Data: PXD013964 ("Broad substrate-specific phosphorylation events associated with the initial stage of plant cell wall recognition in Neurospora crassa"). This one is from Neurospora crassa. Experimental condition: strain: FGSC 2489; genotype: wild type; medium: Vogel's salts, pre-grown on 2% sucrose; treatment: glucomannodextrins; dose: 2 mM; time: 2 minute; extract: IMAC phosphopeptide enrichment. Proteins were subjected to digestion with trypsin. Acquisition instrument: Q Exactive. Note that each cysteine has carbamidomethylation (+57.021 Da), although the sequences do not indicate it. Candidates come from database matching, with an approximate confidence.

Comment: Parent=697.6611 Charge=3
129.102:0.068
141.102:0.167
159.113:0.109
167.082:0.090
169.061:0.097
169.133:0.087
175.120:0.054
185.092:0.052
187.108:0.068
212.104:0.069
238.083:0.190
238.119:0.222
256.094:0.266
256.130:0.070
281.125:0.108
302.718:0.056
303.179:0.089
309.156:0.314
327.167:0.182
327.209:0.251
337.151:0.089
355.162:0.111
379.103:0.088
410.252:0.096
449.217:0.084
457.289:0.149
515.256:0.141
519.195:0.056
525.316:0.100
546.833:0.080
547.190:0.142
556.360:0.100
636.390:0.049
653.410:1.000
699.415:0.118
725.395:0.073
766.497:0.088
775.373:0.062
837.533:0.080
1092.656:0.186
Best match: EGS(ph)VPNS(ph)PAPSAALPVGRPK [90%]
Calculated monoisotopic mass: 2089.9599 Da
Bond coverage: 6 of 19
Source protein: Translation initiation factor 4B (NCU00457, Q7RXY7)
Protein positions: 305-324
Species: Neurospora crassa
Precursor neutral mass: 2089.961 Da
Assignments:
129.10: y(1)-H2O
167.08: int PS-H2O
169.06: b(2)-H2O
185.09: int PS
212.10: int PN
238.12: int APS-H2O
256.09: b(3)-H3PO4
256.13: int APS
327.17: int APSA
327.21: y(6)++
355.16: b(4)-H3PO4
379.10: int PNS(ph)
410.25: int PVGR
457.29: y(4)
546.83: y(11)++
547.19: int PNS(ph)PA
556.36: y(5)
636.39: y(6)-NH3
653.41: y(6)
766.50: y(7)
837.53: y(8)
1092.66: y(11)